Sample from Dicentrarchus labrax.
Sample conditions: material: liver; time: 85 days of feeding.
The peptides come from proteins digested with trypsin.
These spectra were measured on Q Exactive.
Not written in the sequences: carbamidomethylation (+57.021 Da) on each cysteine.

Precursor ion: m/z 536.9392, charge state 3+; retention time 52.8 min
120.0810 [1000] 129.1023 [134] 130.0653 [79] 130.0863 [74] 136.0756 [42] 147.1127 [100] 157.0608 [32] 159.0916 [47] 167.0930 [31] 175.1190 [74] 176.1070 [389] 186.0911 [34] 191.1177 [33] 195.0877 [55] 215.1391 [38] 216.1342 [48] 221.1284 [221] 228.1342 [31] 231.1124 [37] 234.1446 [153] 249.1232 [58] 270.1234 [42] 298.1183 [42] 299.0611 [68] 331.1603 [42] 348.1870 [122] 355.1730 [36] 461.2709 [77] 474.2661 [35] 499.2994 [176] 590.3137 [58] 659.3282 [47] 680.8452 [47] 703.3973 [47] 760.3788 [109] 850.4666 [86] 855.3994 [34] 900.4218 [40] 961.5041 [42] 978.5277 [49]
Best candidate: FTSTGHQFIEINSK [50%]; alternatively FTSTGHQFLEINSK [50%]
Measured neutral mass: 1607.796 Da
Assigned peaks for the first candidate:
120.0810 → immonium F
129.1023 → y1-H2O
130.0863 → y1-NH3
147.1127 → y1
167.0930 → GH-CO internal
195.0877 → GH internal
216.1342 → y2-H2O
221.1284 → a2
228.1342 → IN internal
231.1124 → b2-H2O
234.1446 → y2
249.1232 → b2
331.1603 → y3-NH3
348.1870 → y3
461.2709 → y4
590.3137 → y5
680.8452 → y12^2
703.3973 → y6
850.4666 → y7
961.5041 → y8-NH3
978.5277 → y8